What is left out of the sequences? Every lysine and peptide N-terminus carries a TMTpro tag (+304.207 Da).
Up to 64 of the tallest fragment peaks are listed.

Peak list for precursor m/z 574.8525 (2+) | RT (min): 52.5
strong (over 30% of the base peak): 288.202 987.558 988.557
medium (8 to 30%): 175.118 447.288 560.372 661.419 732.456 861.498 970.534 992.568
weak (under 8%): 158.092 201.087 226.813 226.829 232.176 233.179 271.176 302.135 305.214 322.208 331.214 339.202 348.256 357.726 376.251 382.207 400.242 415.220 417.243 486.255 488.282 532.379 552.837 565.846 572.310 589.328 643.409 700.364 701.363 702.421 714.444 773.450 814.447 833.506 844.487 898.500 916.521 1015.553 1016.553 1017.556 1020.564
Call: AAITAEIR
Confidence: good, 95%
PTMs: only the fixed ones
Elemental formula: C44[13C]7H90N12[15N]2O15
Precursor error: +1.6 ppm
Precursor neutral mass: 1147.690 Da
Assignments:
y1	175.12
y2	288.20
y3	417.24
y4	488.28
y5	589.33
y7	773.45
b1	376.25
b2	447.29
b3	560.37
b4	661.42
b5	732.46
b6	861.50
y1-NH3	158.09
y2-NH3	271.18
b4-H2O	643.41
b5-H2O	714.44
a1	348.26
a3	532.38
a6	833.51
p-H2O(2+)	565.85
int TAE	302.14
int ITAE	415.22
whole tag	305.21

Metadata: For digestion, trypsin was used. The instrument in this experiment was Orbitrap Fusion Lumos.